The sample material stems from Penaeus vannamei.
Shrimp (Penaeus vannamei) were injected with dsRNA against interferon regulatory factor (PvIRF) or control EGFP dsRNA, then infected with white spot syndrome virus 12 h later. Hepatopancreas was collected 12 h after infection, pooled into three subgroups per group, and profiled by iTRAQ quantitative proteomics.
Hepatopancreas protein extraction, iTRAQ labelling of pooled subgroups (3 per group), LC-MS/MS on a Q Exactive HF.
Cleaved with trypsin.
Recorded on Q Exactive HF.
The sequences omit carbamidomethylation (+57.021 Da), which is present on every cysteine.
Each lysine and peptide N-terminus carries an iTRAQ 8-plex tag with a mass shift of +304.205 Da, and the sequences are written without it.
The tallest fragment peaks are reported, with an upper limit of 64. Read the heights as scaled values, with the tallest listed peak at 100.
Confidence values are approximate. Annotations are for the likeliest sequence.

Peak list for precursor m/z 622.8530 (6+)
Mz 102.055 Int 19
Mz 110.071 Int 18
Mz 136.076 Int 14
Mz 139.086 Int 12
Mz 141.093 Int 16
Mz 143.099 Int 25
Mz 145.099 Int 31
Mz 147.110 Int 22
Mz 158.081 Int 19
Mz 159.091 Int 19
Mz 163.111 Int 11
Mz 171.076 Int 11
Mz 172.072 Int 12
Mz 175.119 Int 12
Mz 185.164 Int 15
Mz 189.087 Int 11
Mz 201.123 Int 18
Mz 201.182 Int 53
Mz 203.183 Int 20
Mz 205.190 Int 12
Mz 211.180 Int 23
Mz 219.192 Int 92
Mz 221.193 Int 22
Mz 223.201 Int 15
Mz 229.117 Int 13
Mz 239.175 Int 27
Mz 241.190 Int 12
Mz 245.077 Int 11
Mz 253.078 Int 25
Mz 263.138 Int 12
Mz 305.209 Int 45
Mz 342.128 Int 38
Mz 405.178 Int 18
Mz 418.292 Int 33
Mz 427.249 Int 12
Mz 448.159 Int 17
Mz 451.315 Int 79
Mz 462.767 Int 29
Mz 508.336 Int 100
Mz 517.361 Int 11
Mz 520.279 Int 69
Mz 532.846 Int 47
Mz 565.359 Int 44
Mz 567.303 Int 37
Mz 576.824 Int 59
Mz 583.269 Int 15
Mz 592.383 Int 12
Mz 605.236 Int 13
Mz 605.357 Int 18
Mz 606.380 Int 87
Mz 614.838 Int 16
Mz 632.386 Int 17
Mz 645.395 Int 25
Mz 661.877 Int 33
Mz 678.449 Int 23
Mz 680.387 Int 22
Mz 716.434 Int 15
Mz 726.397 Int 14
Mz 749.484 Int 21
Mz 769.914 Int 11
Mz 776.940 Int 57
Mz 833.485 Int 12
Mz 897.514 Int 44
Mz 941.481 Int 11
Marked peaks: 451.315 is y1 +K | 508.336 is y2 +G | 645.395 is y3 +H | 716.434 is y4 +A | 427.249 is y5 2+ +H | 462.767 is y6 2+ +A | 520.279 is y7 2+ +N(deam) | 576.824 is y8 2+ +L | 661.877 is y10 2+ +GI | 726.397 is y11 2+ +E | 769.914 is y12 2+ +S | 418.292 is b1 +L | 517.361 is b2 +V | 632.386 is b3 +D | 532.846 is b4 2+ +K | 606.380 is b5 2+ +F | 776.940 is b8 2+ +PED | 833.485 is b9 2+ +L | 897.514 is b10 2+ +Q | 171.076 is internal TS-H2O | 189.087 is internal TS | 201.123 is internal VT | 229.117 is internal DL | 245.077 is internal ED | 342.128 is internal PED | 583.269 is internal PEDLQ | 102.055 is imm E | 110.071 is imm H | 305.209 is cleaved tag
Candidate: LVDKFPEDLQLVTSSEGILN(deam)AHAHGK (98%)
Modifications: deamidation on N20 | Precursor error: +2.2 ppm | Share of listed intensity explained: 55% | From protein: Dipeptidase (C7M84_020850, A0A3R7P503) | Observed mass: 3731.074 Da | Order taken from the database: P6-D8, L11-S14, G17-I18